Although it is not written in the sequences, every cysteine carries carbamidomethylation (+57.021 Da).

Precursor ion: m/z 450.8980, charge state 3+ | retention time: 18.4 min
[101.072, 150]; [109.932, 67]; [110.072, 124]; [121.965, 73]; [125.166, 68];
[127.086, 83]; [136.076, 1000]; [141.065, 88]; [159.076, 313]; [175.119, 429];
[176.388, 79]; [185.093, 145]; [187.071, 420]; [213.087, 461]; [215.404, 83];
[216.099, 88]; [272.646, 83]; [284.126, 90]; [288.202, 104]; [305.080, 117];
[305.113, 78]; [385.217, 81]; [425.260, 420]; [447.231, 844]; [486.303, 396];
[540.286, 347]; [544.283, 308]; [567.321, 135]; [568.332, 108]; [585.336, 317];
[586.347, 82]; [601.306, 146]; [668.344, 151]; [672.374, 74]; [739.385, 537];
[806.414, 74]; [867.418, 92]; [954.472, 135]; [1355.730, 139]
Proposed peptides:
#1 LPDASQAQDHLR: very high
Error: +2.5 ppm; Backbone bonds with an ion: 7 of 11; Protein match: Peroxidase (SMACR_04573, A0A8S8ZYY6); Taxon: Sordaria macrospora; Observed mass: 1349.672 Da
Interpreted peaks: 175.119 is y1, 288.202 is y2, 425.260 is y3, 540.286 is y4, 668.344 is y5, 739.385 is y6, 954.472 is y8, 101.072 is immonium Q, 110.072 is immonium H

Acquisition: Taxon: Sordaria macrospora. The sample: genotype: wild type; medium: SWG medium. The peptides result from digestion with trypsin. Run on Q Exactive HF, fragmented with HCD.